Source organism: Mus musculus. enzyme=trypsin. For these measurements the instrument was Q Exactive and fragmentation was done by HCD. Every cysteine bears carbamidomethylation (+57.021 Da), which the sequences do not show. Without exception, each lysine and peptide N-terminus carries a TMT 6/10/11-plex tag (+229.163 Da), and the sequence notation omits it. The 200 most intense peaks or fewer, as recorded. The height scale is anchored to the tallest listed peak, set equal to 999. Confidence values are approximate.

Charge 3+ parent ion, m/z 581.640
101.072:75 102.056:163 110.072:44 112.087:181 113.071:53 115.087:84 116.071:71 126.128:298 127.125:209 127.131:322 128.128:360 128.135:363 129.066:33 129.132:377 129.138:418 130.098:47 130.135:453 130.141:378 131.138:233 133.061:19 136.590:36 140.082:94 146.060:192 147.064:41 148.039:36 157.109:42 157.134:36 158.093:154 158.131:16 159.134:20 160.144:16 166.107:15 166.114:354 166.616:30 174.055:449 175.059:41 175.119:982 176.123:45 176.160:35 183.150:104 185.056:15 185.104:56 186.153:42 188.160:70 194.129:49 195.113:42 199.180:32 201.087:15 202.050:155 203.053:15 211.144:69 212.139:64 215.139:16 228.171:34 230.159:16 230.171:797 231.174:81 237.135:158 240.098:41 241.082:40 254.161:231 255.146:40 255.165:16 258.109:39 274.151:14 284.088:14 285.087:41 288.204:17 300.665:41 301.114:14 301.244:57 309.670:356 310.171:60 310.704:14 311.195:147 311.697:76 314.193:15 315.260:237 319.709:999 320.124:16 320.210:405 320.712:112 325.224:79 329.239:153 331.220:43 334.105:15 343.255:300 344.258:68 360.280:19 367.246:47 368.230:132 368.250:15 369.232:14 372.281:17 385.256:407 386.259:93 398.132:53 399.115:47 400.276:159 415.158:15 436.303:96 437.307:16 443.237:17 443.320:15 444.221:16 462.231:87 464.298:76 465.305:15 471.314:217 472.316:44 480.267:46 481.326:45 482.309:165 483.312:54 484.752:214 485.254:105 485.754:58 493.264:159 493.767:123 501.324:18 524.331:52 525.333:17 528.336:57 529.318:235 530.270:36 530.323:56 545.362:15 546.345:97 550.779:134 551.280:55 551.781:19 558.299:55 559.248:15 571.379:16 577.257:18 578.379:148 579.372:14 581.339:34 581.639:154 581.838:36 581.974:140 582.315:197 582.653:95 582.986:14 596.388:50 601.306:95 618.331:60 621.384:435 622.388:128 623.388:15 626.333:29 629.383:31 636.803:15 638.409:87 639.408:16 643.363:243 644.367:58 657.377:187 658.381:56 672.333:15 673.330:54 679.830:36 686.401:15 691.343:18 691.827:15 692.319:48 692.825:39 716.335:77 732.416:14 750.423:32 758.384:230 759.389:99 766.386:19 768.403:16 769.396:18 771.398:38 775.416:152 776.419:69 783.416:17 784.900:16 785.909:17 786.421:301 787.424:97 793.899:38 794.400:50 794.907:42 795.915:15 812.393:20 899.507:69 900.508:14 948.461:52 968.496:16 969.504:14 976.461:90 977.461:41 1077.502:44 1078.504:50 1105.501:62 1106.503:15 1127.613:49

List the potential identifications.
IQGDDW(+31.99)EPRPLR, probability 0.90

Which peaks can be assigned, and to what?
m/z 101.07: immonium Q
m/z 102.06: immonium E
m/z 112.09: immonium R-NH3
m/z 126.13: reporter
m/z 127.13: reporter
m/z 127.13: reporter
m/z 128.13: reporter
m/z 128.14: reporter
m/z 129.13: reporter
m/z 129.14: reporter
m/z 130.14: reporter
m/z 130.14: reporter
m/z 131.14: reporter
m/z 157.11: y1-H2O+
m/z 158.09: y1-NH3+
m/z 175.12: y1+
m/z 176.12: y1+ M+1
m/z 183.15: internal PL-CO
m/z 211.14: internal PL
m/z 230.17: cleaved tag
m/z 231.17: cleaved tag M+1
m/z 254.16: internal PR
m/z 255.17: internal PR M+1
m/z 288.20: y2+
m/z 301.11: internal QGD
m/z 311.20: y5-NH3++
m/z 311.70: y5-NH3++ M+1
m/z 315.26: a1+
m/z 319.71: y5++
m/z 320.21: y5++ M+1
m/z 320.71: y5++ M+2
m/z 334.11: internal DW(+31.99)
m/z 343.26: b1+
m/z 344.26: b1+ M+1
m/z 367.25: y3-H2O+
m/z 368.23: y3-NH3+
m/z 368.25: y3-H2O+ M+1
m/z 369.23: y3-NH3+ M+1
m/z 385.26: y3+
m/z 386.26: y3+ M+1
m/z 443.32: a2+
m/z 464.30: internal PRPL
m/z 465.31: internal PRPL M+1
m/z 471.31: b2+
m/z 472.32: b2+ M+1
m/z 484.75: y7-NH3++
m/z 485.25: y7-NH3++ M+1
m/z 485.75: y7-NH3++ M+2
m/z 493.26: y7++
m/z 493.77: y7++ M+1
m/z 524.33: y4-NH3+
m/z 525.33: y4-NH3+ M+1
m/z 528.34: b3+
m/z 550.78: y8++
m/z 551.28: y8++ M+1
m/z 551.78: y8++ M+2
m/z 581.64: precursor+++
m/z 581.97: precursor+++ M+1
m/z 621.38: y5-NH3+
m/z 622.39: y5-NH3+ M+1
m/z 623.39: y5-NH3+ M+2
m/z 626.33: b4-NH3+
m/z 636.80: y10++
m/z 638.41: y5+
m/z 639.41: y5+ M+1
m/z 643.36: b4+
m/z 644.37: b4+ M+1
m/z 679.83: b9++
m/z 691.83: y11-H2O++
m/z 692.32: y11-NH3++
m/z 692.83: y11-NH3++ M+1
m/z 750.42: y6-NH3+
m/z 758.38: b5+
m/z 759.39: b5+ M+1
m/z 784.90: b11++
m/z 948.46: a6+
m/z 968.50: y7-NH3+
m/z 969.50: y7-NH3+ M+1
m/z 976.46: b6+
m/z 977.46: b6+ M+1
m/z 1077.50: a7+
m/z 1078.50: a7+ M+1
m/z 1105.50: b7+
m/z 1106.50: b7+ M+1

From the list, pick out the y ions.
y1, y2, y3, y5, y7, y8 and y10.

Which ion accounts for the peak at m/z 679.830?
Ion: b9++. m/z: 679.830. Corresponds to the first 9 residues (IQGDDWEPR), charge 2+.

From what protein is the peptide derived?
BAG family molecular chaperone regulator 3 (Bag3, Q9JLV1), residues 256 to 267.

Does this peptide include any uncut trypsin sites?
Missed cleavages: none.